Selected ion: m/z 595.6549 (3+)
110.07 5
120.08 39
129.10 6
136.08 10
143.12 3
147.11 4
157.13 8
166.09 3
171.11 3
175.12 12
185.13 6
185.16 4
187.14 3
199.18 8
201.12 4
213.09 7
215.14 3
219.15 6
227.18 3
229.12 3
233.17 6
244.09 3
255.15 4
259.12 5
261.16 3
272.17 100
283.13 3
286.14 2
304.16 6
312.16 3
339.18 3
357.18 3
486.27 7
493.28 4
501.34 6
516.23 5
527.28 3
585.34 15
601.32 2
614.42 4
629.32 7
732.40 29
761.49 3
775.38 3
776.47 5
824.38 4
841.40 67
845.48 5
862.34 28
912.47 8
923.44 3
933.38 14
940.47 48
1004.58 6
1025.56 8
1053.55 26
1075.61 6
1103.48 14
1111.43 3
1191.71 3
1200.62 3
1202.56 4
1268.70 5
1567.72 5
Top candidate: NMNRIPDVLFVVDPR (confidence 99%)
Modifications: none | Chemical formula: C79H129N23O22S | Precursor error: +1.4 ppm | Cleavages seen: 9 of 14 | Neutral mass: 1783.943 Da
Ion assignments: 120.08 -> immonium F, 175.12 -> y1, 213.09 -> internal-PD, 233.17 -> internal-LF-CO, 255.15 -> y2-NH3, 261.16 -> internal-LF, 272.17 -> y2, 312.16 -> internal-PDV, 486.27 -> y4, 516.23 -> b4, 527.28 -> b9++, 585.34 -> y5, 601.32 -> a5, 629.32 -> b5, 732.40 -> y6, 824.38 -> b7-NH3, 841.40 -> b7, 845.48 -> y7, 912.47 -> a8, 923.44 -> b8-NH3, 940.47 -> b8, 1025.56 -> a9, 1053.55 -> b9, 1200.62 -> b10

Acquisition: Peptides were produced with trypsin as the protease. Acquired on Orbitrap Exploris 480.